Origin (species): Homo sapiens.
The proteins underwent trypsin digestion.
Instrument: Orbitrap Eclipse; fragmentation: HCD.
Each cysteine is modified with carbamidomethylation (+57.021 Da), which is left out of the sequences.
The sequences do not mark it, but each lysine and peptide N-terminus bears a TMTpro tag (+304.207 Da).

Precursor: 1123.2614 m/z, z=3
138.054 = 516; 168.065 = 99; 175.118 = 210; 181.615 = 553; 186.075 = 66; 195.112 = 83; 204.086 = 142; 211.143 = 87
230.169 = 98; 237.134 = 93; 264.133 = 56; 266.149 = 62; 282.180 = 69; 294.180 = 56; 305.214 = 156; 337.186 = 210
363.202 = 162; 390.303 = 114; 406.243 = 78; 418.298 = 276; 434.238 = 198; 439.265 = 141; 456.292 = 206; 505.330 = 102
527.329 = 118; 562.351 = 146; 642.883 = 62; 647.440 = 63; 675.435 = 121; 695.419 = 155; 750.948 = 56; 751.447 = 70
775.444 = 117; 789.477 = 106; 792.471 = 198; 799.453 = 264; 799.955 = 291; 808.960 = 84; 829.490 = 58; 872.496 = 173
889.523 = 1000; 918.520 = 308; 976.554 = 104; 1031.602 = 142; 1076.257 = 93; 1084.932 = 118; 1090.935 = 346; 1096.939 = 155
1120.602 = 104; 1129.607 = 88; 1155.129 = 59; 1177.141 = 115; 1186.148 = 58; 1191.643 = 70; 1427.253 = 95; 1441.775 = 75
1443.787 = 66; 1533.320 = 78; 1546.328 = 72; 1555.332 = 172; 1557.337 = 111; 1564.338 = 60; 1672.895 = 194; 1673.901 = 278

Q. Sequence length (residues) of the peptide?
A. Number of residues: 29.

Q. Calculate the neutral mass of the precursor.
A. 3366.762 Da, calculated as (m/z − 1.00728) × 3.

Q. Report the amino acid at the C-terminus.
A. R, arginine.

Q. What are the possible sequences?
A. LSGINEIPRPFS(ph)PPVTSNTSPPPAAPLAR - secure, 99%

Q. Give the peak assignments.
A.
- y1, 175.118
- int. PP, 195.112
- int. IP, 211.143
- int. PPA, 266.149
- int. APL, 282.180
- int. PPV, 294.180
- cleaved tag, 305.214
- int. PPAA, 337.186
- int. PPPA, 363.202
- a1, 390.303
- b1, 418.298
- int. PPPAA, 434.238
- y4-17, 439.265
- y4, 456.292
- b2, 505.330
- y5, 527.329
- b3, 562.351
- b9^2, 642.883
- a4, 647.440
- b4, 675.435
- y7, 695.419
- y8-17, 775.444
- b5, 789.477
- y8, 792.471
- b12-98^2, 799.453
- b12-98^2 isotope, 799.955
- y9-17, 872.496
- y9, 889.523
- b6, 918.520
- y10, 976.554
- b7, 1031.602
- y12, 1191.643
- y17, 1672.895
- y17 isotope, 1673.901

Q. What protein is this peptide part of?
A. F-BAR domain only protein 2 (FCHO2, Q0JRZ9), residues 477 to 505.

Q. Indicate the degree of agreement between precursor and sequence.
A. Theoretical m/z 1123.2627; mass error -1.1 ppm.

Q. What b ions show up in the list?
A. b1, b2, b3, b4, b5, b6, b7 and b9.